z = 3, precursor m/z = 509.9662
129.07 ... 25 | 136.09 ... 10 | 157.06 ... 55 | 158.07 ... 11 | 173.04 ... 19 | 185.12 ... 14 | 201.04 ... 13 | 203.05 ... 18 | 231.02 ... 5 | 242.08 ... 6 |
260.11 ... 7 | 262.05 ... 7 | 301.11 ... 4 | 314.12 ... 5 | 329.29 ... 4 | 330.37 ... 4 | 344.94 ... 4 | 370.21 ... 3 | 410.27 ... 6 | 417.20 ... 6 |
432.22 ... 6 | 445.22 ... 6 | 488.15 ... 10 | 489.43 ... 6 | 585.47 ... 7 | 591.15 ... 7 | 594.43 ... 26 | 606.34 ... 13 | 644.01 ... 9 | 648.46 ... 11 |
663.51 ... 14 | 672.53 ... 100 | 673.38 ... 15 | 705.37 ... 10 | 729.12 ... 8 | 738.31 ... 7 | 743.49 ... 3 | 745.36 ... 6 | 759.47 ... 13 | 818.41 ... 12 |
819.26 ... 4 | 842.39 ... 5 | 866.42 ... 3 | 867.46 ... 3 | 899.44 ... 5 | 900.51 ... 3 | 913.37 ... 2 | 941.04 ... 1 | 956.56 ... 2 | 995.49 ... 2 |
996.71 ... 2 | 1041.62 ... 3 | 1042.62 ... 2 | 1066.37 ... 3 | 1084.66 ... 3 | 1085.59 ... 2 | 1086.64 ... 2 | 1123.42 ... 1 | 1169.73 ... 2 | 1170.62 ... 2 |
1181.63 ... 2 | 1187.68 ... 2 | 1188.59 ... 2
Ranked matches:
1) ALGVTEDRLKGQLK (99%)
Modifications: none
Calculated monoisotopic mass: 1526.8780 Da
Intensity explained: 49%
Bonds covered: 7 of 13
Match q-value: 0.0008
Observed mass: 1526.877 Da
Assigned peaks:
m/z 129.07: y1-H2O
m/z 157.06: a2
m/z 185.12: b2
m/z 242.08: b3
m/z 260.11: y2
m/z 370.21: y3-H2O
m/z 445.22: y4
m/z 594.43: y10++
m/z 644.01: y11++
m/z 663.51: y12-H2O++
m/z 672.53: y12++
m/z 729.12: y13++
m/z 842.39: b8
m/z 1187.68: y10

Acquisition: Species sampled: Mus musculus. Brain subcellular fractionation gave CHAPS-solubilised synaptic membranes; co-IP used anti-CTNND2 or IgG cross-linked to protein G magnetic beads; on-bead trypsin/LysC digestion; C18 StageTip desalting; LC-MS/MS on an Orbitrap Fusion. Conditions of this sample: strain: Swiss; material: brain synaptic membrane fraction; time: postnatal day 15. Proteolytic enzyme: trypsin. The peptide ions were fragmented by HCD; the mass spectrometer was Orbitrap Fusion. Fragments were measured at unit resolution, so match them within 0.5 m/z.